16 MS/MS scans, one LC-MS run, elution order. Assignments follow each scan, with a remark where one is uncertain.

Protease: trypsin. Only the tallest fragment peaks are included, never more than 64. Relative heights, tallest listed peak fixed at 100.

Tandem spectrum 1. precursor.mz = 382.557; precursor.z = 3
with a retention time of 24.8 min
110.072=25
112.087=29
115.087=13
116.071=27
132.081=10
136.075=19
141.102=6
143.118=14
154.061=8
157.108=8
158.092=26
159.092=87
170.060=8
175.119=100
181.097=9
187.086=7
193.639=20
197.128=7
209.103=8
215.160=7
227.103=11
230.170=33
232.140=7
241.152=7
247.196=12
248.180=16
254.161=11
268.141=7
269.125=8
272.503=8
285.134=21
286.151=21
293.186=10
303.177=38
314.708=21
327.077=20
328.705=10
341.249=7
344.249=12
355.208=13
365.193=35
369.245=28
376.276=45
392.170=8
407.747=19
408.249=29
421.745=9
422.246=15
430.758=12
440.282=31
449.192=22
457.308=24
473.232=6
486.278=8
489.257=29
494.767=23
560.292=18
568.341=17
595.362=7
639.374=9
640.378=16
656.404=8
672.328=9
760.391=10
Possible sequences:
- [+229.1629]-RAQAWQR picked at isotope +1 (0.99)
Bonds covered: 6 of 6; Observed mass: 1144.649 Da (M+1 peak); Stretches of unproven order: none
Ions assigned: 175.119 y(1) | 303.177 y(2) | 489.257 y(3) | 560.292 y(4) | 193.639 b(1)(2+) | 457.308 b(2) | 293.186 b(3)(2+) | 656.404 b(4) | 328.705 b(4)(2+) | 421.745 b(5)(2+) | 157.108 y(1)-H2O | 158.092 y(1)-NH3 | 286.151 y(2)-NH3 | 440.282 b(2)-NH3 | 568.341 b(3)-NH3 | 639.374 b(4)-NH3 | 112.087 Imm-R-NH3 | 159.092 Imm-W | 230.170 cleaved tag | 422.246 b(5)(2+) iso1 | 640.378 b(4)-NH3 iso1

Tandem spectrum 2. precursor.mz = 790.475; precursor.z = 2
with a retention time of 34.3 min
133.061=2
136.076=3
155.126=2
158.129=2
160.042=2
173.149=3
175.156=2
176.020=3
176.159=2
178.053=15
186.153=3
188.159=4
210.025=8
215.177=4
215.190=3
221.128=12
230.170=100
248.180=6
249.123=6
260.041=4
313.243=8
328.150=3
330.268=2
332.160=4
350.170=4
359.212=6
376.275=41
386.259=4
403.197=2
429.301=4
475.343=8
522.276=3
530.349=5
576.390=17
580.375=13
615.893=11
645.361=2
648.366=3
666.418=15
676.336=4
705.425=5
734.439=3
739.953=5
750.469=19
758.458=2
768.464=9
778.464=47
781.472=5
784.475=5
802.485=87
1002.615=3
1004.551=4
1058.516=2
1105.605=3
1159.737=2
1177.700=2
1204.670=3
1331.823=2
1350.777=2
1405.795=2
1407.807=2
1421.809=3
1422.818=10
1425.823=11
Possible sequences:
- TFTAK[+229.1629]PETVK[+229.1629] (0.99)
Bonds covered: 8 of 9; Observed mass: 1578.935 Da; Stretches of unproven order: P6-E7
Ions assigned: 376.275 y(1) | 475.343 y(2) | 576.390 y(3) | 802.485 y(5) | 1159.737 y(6) | 580.375 y(6)(2+) | 615.893 y(7)(2+) | 1331.823 y(8) | 666.418 y(8)(2+) | 739.953 y(9)(2+) | 249.123 b(2) | 350.170 b(3) | 778.464 b(5) | 1004.551 b(7) | 1105.605 b(8) | 1204.670 b(9) | 784.475 y(5)-H2O | 332.160 b(3)-H2O | 403.197 b(4)-H2O | 221.128 a(2) | 750.469 a(5) | 781.472 precursor-H2O(2+) | 328.150 internal PET | 429.301 internal AK[+229.1629] | 530.349 internal TAK[+229.1629] | 230.170 cleaved tag

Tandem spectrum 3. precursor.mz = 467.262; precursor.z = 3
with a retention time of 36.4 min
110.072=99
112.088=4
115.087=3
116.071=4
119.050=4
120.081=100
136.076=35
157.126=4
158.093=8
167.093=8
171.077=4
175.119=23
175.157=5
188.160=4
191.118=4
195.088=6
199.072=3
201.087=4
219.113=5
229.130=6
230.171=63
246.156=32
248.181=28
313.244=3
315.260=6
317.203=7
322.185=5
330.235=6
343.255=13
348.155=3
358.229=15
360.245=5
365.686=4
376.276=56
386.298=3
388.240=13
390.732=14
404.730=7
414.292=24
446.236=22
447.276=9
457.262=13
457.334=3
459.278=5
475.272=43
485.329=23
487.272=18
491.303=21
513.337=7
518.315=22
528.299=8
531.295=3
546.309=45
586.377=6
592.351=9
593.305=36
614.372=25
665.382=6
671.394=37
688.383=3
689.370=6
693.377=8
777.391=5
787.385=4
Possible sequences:
- [+229.1629]-SASAFNTDK[+229.1629] picked at isotope +1 (0.99)
Bonds covered: 8 of 8; Observed mass: 1398.764 Da (M+1 peak); Stretches of unproven order: none
Ions assigned: 376.276 y(1) | 491.303 y(2) | 246.156 y(2)(2+) | 592.351 y(3) | 317.203 b(1) | 388.240 b(2) | 475.272 b(3) | 546.309 b(4) | 693.377 b(5) | 688.383 y(4)-H2O | 689.370 y(4)-NH3 | 457.262 b(3)-H2O | 528.299 b(4)-H2O | 360.245 a(2) | 447.276 a(3) | 518.315 a(4) | 665.382 a(5) | 120.081 Imm-F | 230.171 cleaved tag

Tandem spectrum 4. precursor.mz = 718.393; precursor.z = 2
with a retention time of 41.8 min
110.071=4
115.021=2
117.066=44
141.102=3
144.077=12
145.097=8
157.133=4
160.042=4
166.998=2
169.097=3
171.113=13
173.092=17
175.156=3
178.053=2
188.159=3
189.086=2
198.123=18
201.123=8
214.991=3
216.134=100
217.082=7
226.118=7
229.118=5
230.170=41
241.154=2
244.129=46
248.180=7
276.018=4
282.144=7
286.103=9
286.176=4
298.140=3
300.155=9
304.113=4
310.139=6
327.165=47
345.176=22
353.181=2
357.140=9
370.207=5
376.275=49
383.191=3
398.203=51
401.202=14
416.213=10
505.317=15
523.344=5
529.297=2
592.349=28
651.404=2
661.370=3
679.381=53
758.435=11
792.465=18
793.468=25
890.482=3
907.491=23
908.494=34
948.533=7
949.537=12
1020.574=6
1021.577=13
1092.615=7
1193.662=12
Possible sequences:
- SESAIPAEQFK[+229.1629] (0.40)
Observed mass: 1434.771 Da
Ions assigned: 376.275 y(1) | 523.344 y(2) | 651.404 y(3) | 948.533 y(6) | 217.082 b(2) | 304.113 b(3) | 286.103 b(3)-H2O | 357.140 b(4)-H2O | 189.086 a(2) | 230.170 cleaved tag

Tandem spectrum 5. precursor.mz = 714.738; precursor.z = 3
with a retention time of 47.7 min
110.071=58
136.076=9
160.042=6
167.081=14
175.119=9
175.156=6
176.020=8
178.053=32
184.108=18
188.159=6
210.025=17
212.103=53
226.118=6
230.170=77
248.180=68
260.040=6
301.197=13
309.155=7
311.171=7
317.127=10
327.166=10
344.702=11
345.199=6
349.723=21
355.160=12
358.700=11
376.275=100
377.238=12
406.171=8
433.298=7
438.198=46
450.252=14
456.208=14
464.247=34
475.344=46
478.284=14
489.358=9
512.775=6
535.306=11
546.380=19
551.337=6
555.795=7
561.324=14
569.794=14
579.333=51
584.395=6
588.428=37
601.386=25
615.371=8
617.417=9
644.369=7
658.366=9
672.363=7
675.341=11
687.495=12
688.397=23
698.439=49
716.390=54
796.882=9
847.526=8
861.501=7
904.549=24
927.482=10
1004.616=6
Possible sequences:
- [+229.1629]-FTTHPNPNVGC[+57.0215]VIVK[+229.1629] picked at isotope +1 (0.99)
Bonds covered: 13 of 14; Observed mass: 2141.192 Da (M+1 peak); Stretches of unproven order: P5-N6
Ions assigned: 376.275 y(1) | 475.344 y(2) | 588.428 y(3) | 687.495 y(4) | 847.526 y(5) | 904.549 y(6) | 377.238 b(1) | 478.284 b(2) | 579.333 b(3) | 716.390 b(4) | 358.700 b(4)(2+) | 927.482 b(6) | 464.247 b(6)(2+) | 512.775 b(7)(2+) | 569.794 b(8)(2+) | 561.324 b(3)-H2O | 551.337 a(3) | 688.397 a(4) | 184.108 internal PN-CO | 212.103 internal PN | 309.155 internal PNP | 311.171 internal PNV | 317.127 internal VGC[+57.0215] | 110.071 Imm-H | 230.170 cleaved tag

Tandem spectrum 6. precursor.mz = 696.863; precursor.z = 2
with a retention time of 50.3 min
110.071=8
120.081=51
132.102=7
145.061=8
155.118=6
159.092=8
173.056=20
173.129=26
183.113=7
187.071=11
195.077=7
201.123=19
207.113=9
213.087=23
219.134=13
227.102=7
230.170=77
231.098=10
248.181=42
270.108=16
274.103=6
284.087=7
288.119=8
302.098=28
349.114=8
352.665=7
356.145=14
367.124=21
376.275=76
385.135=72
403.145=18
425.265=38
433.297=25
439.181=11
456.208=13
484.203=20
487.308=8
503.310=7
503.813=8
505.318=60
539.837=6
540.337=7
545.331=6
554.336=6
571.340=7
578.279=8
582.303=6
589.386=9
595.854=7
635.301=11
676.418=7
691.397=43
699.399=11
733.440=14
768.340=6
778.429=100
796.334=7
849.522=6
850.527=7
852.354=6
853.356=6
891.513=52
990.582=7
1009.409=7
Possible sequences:
- DGETVISWEK[+229.1629] (0.99)
Bonds covered: 8 of 9; Observed mass: 1391.711 Da; Stretches of unproven order: D1-G2
Ions assigned: 376.275 y(1) | 505.318 y(2) | 691.397 y(3) | 778.429 y(4) | 891.513 y(5) | 990.582 y(6) | 173.056 b(2) | 302.098 b(3) | 403.145 b(4) | 487.308 y(2)-H2O | 284.087 b(3)-H2O | 385.135 b(4)-H2O | 484.203 b(5)-H2O | 145.061 a(2) | 274.103 a(3) | 173.129 internal TV-CO | 183.113 internal TV-H2O | 187.071 internal GE | 201.123 internal TV | 213.087 internal ET-H2O | 231.098 internal ET | 270.108 internal GET-H2O | 288.119 internal GET | 159.092 Imm-W | 230.170 cleaved tag

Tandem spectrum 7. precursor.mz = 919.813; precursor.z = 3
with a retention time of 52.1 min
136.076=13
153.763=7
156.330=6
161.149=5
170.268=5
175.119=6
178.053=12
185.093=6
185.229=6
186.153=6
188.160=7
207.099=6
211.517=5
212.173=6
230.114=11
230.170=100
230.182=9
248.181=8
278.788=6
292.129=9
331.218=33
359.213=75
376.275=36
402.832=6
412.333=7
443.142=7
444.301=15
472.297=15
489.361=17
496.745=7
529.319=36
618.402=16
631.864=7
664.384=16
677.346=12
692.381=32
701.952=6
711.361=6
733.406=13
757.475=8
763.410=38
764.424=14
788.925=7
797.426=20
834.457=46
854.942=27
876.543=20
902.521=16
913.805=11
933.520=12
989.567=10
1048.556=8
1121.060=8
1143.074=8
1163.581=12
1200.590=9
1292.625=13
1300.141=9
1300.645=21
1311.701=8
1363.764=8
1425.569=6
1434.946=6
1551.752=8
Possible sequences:
- [+229.1629]-ELGYAAVDDETTQQTMRELK[+229.1629] picked at isotope +1 (0.99)
Bonds covered: 15 of 19; Observed mass: 2756.417 Da (M+1 peak); Stretches of unproven order: Q13-R17
Ions assigned: 376.275 y(1) | 489.361 y(2) | 618.402 y(3) | 631.864 y(8)(2+) | 1363.764 y(9) | 797.426 y(11)(2+) | 854.942 y(12)(2+) | 1143.074 y(18)(2+) | 359.213 b(1) | 472.297 b(2) | 529.319 b(3) | 692.381 b(4) | 763.410 b(5) | 834.457 b(6) | 933.520 b(7) | 1048.556 b(8) | 1163.581 b(9) | 1292.625 b(10) | 757.475 y(4)-NH3 | 989.567 y(6)-NH3 | 788.925 y(11)-NH3(2+) | 331.218 a(1) | 444.301 a(2) | 664.384 a(4) | 913.805 precursor-NH3(3+) | 230.114 internal TQ | 292.129 internal GYA | 136.076 Imm-Y | 230.170 cleaved tag

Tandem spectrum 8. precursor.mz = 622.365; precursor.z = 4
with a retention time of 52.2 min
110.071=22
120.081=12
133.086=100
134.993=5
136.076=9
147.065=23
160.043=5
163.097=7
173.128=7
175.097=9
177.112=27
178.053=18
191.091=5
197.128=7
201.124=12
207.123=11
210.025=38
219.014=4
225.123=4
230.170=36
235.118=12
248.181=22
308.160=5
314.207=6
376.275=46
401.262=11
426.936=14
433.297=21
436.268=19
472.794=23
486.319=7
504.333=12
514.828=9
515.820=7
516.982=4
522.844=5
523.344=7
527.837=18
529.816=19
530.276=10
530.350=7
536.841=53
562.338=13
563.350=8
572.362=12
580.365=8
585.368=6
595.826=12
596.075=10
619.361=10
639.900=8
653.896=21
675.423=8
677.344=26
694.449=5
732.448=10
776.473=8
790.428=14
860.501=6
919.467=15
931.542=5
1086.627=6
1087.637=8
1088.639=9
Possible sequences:
- [+229.1629]-K[+229.1629]VDIGTPHIAGYTLEGK[+229.1629] (0.90)
Bonds covered: 10 of 16; Observed mass: 2485.431 Da; Stretches of unproven order: K1-D3, I4-G5, I9-Y12
Ions assigned: 376.275 y(1) | 433.297 y(2) | 562.338 y(3) | 675.423 y(4) | 776.473 y(5) | 401.262 b(3)(2+) | 486.319 b(5)(2+) | 536.841 b(6)(2+) | 585.368 b(7)(2+) | 653.896 b(8)(2+) | 436.268 b(8)(3+) | 527.837 b(6)-H2O(2+) | 110.071 Imm-H | 136.076 Imm-Y | 230.170 cleaved tag

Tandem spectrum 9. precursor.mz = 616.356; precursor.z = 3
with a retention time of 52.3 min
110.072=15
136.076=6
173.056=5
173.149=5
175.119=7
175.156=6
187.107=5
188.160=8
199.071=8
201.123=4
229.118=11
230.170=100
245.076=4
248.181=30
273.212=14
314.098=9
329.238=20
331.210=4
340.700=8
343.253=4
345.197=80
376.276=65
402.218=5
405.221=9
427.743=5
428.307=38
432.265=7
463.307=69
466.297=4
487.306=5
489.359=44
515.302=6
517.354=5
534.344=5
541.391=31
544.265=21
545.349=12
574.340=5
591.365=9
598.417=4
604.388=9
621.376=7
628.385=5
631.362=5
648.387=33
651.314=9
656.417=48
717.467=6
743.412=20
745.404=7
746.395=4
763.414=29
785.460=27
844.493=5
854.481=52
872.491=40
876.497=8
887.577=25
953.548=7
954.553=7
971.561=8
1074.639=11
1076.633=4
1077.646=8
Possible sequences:
- [+229.1629]-VVIDESVIDGQSK[+229.1629] (0.99)
Bonds covered: 12 of 12; Observed mass: 1846.046 Da; Stretches of unproven order: none
Ions assigned: 376.276 y(1) | 463.307 y(2) | 591.365 y(3) | 648.387 y(4) | 763.414 y(5) | 876.497 y(6) | 329.238 b(1) | 428.307 b(2) | 541.391 b(3) | 656.417 b(4) | 785.460 b(5) | 872.491 b(6) | 971.561 b(7) | 574.340 y(3)-NH3 | 631.362 y(4)-NH3 | 745.404 y(5)-H2O | 854.481 b(6)-H2O | 953.548 b(7)-H2O | 844.493 a(6) | 173.056 internal DG | 187.107 internal SV | 201.123 internal ID-CO | 229.118 internal ID | 245.076 internal DE | 230.170 cleaved tag | 954.553 b(7)-H2O iso1

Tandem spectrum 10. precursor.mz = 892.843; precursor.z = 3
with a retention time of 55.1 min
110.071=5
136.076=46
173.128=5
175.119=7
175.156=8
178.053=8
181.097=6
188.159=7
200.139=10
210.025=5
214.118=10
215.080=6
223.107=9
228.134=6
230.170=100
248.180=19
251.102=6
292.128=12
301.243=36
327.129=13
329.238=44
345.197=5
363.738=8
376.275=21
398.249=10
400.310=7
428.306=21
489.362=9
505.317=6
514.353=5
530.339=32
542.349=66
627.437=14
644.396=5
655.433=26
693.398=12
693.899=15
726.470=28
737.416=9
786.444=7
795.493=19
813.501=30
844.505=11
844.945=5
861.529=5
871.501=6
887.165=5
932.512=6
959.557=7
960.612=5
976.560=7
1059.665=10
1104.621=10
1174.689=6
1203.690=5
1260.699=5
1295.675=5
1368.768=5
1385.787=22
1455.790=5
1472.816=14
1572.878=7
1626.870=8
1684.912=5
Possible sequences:
- [+229.1629]-VVNIASYQVSPNDVVSIREK[+229.1629] picked at isotope +1 (0.99)
Bonds covered: 16 of 19; Observed mass: 2675.507 Da (M+1 peak); Stretches of unproven order: P11-N12, S16-R18
Ions assigned: 376.275 y(1) | 505.317 y(2) | 861.529 y(5) | 960.612 y(6) | 1059.665 y(7) | 530.339 y(7)(2+) | 1174.689 y(8) | 1385.787 y(10) | 693.398 y(10)(2+) | 1472.816 y(11) | 786.444 y(12)(2+) | 329.238 b(1) | 428.306 b(2) | 542.349 b(3) | 655.433 b(4) | 726.470 b(5) | 813.501 b(6) | 976.560 b(7) | 1104.621 b(8) | 1203.690 b(9) | 644.396 y(3)-NH3 | 844.505 y(5)-NH3 | 1368.768 y(10)-NH3 | 1455.790 y(11)-NH3 | 795.493 b(6)-H2O | 301.243 a(1) | 400.310 a(2) | 514.353 a(3) | 627.437 a(4) | 200.139 internal NI-CO | 214.118 internal VN | 223.107 internal SY-CO | 228.134 internal NI | 251.102 internal SY | 292.128 internal YQ | 327.129 internal PND | 136.076 Imm-Y | 230.170 cleaved tag | 693.899 y(10)(2+) iso1

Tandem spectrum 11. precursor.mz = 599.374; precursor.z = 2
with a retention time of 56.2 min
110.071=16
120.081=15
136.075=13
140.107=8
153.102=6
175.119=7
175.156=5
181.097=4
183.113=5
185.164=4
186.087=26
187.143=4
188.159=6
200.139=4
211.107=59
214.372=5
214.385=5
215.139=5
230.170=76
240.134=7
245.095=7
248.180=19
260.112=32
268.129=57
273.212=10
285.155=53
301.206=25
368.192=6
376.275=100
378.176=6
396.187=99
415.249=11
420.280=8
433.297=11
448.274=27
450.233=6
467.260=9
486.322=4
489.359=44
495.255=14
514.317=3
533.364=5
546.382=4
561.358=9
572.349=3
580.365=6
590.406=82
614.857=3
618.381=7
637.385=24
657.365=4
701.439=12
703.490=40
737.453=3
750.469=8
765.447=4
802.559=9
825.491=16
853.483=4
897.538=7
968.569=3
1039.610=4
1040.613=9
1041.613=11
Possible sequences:
- [+229.1629]-AFIGFGK[+229.1629] (0.99)
Bonds covered: 6 of 6; Observed mass: 1196.733 Da; Stretches of unproven order: none
Ions assigned: 376.275 y(1) | 433.297 y(2) | 580.365 y(3) | 637.385 y(4) | 750.469 y(5) | 897.538 y(6) | 301.206 b(1) | 448.274 b(2) | 561.358 b(3) | 618.381 b(4) | 765.447 b(5) | 273.212 a(1) | 420.280 a(2) | 533.364 a(3) | 737.453 a(5) | 120.081 Imm-F | 230.170 cleaved tag

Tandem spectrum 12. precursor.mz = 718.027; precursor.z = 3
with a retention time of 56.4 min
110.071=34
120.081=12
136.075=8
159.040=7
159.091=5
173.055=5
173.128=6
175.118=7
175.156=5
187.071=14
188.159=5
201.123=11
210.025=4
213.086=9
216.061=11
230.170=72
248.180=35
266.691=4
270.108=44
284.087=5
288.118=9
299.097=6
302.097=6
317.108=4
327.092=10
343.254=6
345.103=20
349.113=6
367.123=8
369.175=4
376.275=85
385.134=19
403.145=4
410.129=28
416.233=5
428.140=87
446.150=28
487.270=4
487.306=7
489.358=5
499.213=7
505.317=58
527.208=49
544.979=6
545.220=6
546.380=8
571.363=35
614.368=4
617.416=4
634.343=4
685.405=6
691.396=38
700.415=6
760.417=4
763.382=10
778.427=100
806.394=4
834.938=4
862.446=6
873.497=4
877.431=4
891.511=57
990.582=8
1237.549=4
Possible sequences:
- [+229.1629]-AEALAM[+15.9949]GFTHAAC[+57.0215]GPFVR picked at isotope +1 (0.25)
- [+229.1629]-RGVVSDHC[+57.0215]YPFSGRER picked at isotope +1 (0.20)
More than one peptide fits the precursor and some of the fragments.
Observed mass: 2151.059 Da (M+1 peak)
Ions assigned for the first candidate: 175.118 y(1) | 806.394 y(7) | 877.431 y(8) | 614.368 b(4) | 685.405 b(5) | 110.071 Imm-H | 120.081 Imm-F | 230.170 cleaved tag

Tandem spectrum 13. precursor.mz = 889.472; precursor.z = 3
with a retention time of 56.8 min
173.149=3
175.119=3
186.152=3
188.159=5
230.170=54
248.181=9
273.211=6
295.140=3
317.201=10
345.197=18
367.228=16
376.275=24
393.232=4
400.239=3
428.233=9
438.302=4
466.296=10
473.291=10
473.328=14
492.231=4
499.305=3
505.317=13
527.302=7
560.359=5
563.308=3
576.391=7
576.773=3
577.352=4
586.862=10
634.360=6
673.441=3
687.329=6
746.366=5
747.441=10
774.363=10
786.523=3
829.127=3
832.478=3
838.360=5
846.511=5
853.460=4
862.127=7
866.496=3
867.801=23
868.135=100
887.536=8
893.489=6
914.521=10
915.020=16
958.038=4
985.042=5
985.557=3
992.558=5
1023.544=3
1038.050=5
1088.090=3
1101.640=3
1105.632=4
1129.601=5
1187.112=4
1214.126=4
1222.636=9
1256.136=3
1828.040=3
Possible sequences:
- [+229.1629]-DM[+15.9949]VC[+57.0215]SPGGTTIEAVRVLEEK[+229.1629] picked at isotope +1 (0.99)
Bonds covered: 11 of 19; Observed mass: 2665.394 Da (M+1 peak); Stretches of unproven order: P6-E12, A13-R15
Ions assigned: 376.275 y(1) | 505.317 y(2) | 634.360 y(3) | 747.441 y(4) | 846.511 y(5) | 586.862 y(8)(2+) | 1828.040 y(15) | 914.521 y(15)(2+) | 958.038 y(16)(2+) | 1038.050 y(17)(2+) | 345.197 b(1) | 492.231 b(2) | 838.360 b(5) | 428.233 b(2)-CH4SO | 527.302 b(3)-CH4SO | 687.329 b(4)-CH4SO | 774.363 b(5)-CH4SO | 317.201 a(1) | 563.308 a(3) | 867.801 precursor-CH4SO(3+) | 230.170 cleaved tag | 868.135 precursor-CH4SO(3+) iso1 | 915.020 y(15)(2+) iso1

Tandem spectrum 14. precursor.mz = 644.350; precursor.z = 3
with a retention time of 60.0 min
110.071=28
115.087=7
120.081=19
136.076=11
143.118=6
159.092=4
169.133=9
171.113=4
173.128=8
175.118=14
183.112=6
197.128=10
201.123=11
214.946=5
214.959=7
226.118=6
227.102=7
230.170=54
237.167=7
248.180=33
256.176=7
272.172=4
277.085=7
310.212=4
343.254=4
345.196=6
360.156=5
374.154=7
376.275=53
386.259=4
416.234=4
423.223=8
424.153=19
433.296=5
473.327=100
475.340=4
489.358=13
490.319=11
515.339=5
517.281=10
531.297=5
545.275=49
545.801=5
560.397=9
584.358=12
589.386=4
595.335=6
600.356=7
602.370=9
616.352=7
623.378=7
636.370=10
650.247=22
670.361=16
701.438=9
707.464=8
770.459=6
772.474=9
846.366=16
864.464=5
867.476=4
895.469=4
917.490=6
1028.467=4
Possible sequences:
- M[+15.9949]EFPEPVISIAVEPK[+229.1629] (0.99)
Bonds covered: 10 of 14; Observed mass: 1930.028 Da; Stretches of unproven order: P4-E5, P6-V7, I8-I10
Ions assigned: 376.275 y(1) | 473.327 y(2) | 237.167 y(2)(2+) | 602.370 y(3) | 701.438 y(4) | 772.474 y(5) | 595.335 y(14)(3+) | 277.085 b(2) | 424.153 b(3) | 650.247 b(5) | 846.366 b(7) | 584.358 y(3)-H2O | 360.156 b(3)-CH4SO | 1028.467 b(9)-H2O | 310.212 internal PVI | 423.223 internal PEPV | 120.081 Imm-F | 230.170 cleaved tag

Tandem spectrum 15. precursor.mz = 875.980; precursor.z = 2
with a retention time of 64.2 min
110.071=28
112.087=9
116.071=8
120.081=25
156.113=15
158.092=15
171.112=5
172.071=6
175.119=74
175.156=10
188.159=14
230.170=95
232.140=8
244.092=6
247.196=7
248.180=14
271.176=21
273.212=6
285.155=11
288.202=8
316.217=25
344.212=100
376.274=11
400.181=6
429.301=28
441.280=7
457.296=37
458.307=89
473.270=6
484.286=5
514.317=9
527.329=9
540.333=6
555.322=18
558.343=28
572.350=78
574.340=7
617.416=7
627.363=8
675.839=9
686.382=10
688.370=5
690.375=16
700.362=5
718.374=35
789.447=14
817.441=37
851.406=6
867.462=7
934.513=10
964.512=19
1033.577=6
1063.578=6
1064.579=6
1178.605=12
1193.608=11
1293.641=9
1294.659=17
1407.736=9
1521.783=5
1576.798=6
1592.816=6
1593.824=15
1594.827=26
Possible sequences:
- [+229.1629]-NLTC[+57.0215]VFVDN[+0.9840]GLLR (0.85)
- [+229.1629]-NLTC[+57.0215]VFVDNGLLR picked at isotope +1 (0.05)
Deamidation and a 13C precursor both add about 1 Da.
Bonds covered: 11 of 12; Observed mass: 1749.945 Da; Stretches of unproven order: G10-L11
Ions assigned for the first candidate: 175.119 y(1) | 288.202 y(2) | 458.307 y(4) | 1407.736 y(12) | 344.212 b(1) | 457.296 b(2) | 558.343 b(3) | 718.374 b(4) | 817.441 b(5) | 964.512 b(6) | 1063.578 b(7) | 1178.605 b(8) | 1293.641 b(9) | 158.092 y(1)-NH3 | 271.176 y(2)-NH3 | 441.280 y(4)-NH3 | 540.333 b(3)-H2O | 700.362 b(4)-H2O | 316.217 a(1) | 429.301 a(2) | 690.375 a(4) | 789.447 a(5) | 867.462 precursor-NH3(2+) | 171.112 internal GL | 112.087 Imm-R-NH3 | 120.081 Imm-F | 230.170 cleaved tag | 1064.579 b(7) iso1

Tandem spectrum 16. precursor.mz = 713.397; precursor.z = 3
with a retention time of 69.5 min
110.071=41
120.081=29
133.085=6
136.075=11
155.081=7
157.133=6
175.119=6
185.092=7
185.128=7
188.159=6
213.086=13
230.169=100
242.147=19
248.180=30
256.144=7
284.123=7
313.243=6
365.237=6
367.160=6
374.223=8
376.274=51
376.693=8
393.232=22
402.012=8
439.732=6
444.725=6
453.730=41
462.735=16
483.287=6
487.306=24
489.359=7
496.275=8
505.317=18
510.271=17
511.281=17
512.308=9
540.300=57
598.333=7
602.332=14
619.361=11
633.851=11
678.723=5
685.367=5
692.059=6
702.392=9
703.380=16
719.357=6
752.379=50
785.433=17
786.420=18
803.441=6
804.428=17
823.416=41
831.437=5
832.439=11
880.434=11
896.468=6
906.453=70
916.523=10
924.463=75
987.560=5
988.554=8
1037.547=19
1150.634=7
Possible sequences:
- [+229.1629]-YFPDATILALTTN[-17.0265]EK[+229.1629] (0.70)
Observed mass: 2137.169 Da
Ions assigned: 376.274 y(1) | 505.317 y(2) | 602.332 y(3) | 703.380 y(4) | 804.428 y(5) | 988.554 y(7) | 393.232 b(1) | 540.300 b(2) | 752.379 b(4) | 823.416 b(5) | 924.463 b(6) | 1037.547 b(7) | 1150.634 b(8) | 487.306 y(2)-H2O | 685.367 y(4)-H2O | 786.420 y(5)-H2O | 906.453 b(6)-H2O | 365.237 a(1) | 512.308 a(2) | 896.468 a(6) | 157.133 internal LA-CO | 185.092 internal PD-CO | 185.128 internal LA | 213.086 internal PD | 284.123 internal PDA | 120.081 Imm-F | 136.075 Imm-Y | 230.169 cleaved tag